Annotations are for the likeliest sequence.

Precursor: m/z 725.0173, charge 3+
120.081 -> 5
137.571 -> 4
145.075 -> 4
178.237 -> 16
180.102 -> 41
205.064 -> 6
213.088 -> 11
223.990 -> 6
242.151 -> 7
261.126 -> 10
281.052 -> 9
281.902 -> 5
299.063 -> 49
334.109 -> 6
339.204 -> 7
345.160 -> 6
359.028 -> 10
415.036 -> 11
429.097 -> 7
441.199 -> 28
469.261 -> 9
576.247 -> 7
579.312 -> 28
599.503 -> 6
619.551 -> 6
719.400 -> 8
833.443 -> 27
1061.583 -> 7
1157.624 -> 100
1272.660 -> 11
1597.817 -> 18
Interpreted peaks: F immonium = 120.081, int. M(ox)G = 205.064, int. PD = 213.088, b2 = 261.126, int. M(ox)GE = 334.109, int. PDLD = 441.199, y3 = 469.261, y9++ = 579.312, y5 = 719.400, y6 = 833.443, y9 = 1157.624, y10 = 1272.660, y13 = 1597.817
What it could be:
1) LM(ox)GEEPDLDPNINLHFFR (confidence 90%)
Modifications: oxidation on M2 | Chemical formula: C97H145N25O30S | Calculated monoisotopic mass: 2172.0310 Da | Bond coverage: 7 of 17 | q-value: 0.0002 | Neutral mass: 2172.030 Da | Order taken from the database: L1-M2, G3-E5, P6-L8, P10-I12, L14-H15, F16-R18

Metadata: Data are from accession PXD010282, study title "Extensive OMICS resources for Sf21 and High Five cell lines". Species listed for the study: Spodoptera frugiperda and Trichoplusia ni. Sample details: strain: High Five; material: cells; extract: tryptic peptides, high pH reversed-phase prefractionated; method: MaxQuant Andromeda peak list, HCD FTMS. Enzyme used for proteolysis: trypsin. These are deconvoluted peaks, so an ion of higher charge, the precursor included, can appear at its 1+ m/z.